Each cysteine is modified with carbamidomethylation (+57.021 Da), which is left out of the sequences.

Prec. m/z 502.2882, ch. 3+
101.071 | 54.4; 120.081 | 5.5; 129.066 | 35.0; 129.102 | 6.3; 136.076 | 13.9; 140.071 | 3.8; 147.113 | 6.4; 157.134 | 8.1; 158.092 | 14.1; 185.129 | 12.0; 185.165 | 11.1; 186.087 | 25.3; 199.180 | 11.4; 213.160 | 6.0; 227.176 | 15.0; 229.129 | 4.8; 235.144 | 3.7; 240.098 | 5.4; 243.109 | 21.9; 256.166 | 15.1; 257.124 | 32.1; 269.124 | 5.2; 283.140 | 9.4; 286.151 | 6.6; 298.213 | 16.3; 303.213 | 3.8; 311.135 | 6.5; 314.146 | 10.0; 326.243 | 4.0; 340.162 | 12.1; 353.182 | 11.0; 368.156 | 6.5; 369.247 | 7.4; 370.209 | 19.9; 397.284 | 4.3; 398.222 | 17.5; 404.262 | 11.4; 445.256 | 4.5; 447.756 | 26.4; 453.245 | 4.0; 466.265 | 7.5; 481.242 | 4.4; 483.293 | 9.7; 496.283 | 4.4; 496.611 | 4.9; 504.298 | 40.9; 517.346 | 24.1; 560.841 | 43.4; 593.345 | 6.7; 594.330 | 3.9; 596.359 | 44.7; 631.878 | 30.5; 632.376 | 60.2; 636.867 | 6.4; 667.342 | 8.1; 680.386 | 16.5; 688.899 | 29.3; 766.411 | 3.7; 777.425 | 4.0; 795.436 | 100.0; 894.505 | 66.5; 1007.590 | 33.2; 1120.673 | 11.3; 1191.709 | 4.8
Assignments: 147.113 (y1), 303.213 (y2), 404.262 (y3), 517.346 (y4), 632.376 (y5), 795.436 (y6), 398.222 (y6^2), 894.505 (y7), 447.756 (y7^2), 1007.590 (y8), 504.298 (y8^2), 1120.673 (y9), 560.841 (y9^2), 1191.709 (y10), 596.359 (y10^2), 631.878 (y11^2), 688.899 (y12^2), 129.066 (b2), 243.109 (b3), 314.146 (b4), 129.102 (y1-18), 777.425 (y6-18), 680.386 (y12-17^2), 368.156 (b5-17), 481.242 (b6-17), 593.345 (b7-18), 594.330 (b7-17), 101.071 (a2), 286.151 (a4), 496.283 (precursor-18^3), 496.611 (precursor-17^3), 157.134 (internal AL-28), 158.092 (internal AN-28), 185.129 (internal AL), 185.165 (internal LV-28), 186.087 (internal AN), 199.180 (internal LL-28), 213.160 (internal LV), 227.176 (internal LL), 256.166 (internal AAL), 257.124 (internal ANA), 298.213 (internal ALL), 326.243 (internal LLV), 369.247 (internal AALL), 370.209 (internal NAAL), 397.284 (internal ALLV), 136.076 (Y immonium)
Shortlist:
1. GANAALLVYDITRK (confidence 0.99)
Modified residues: none
Formula: C67H113N19O20
Precursor error: +1.2 ppm
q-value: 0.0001
Precursor neutral mass: 1503.843 Da
Residues whose order the peaks leave open: G1-A2

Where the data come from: MS2 spectra: HCD, acquired on Orbitrap Fusion ETD. These are synthetic peptides, not a digest.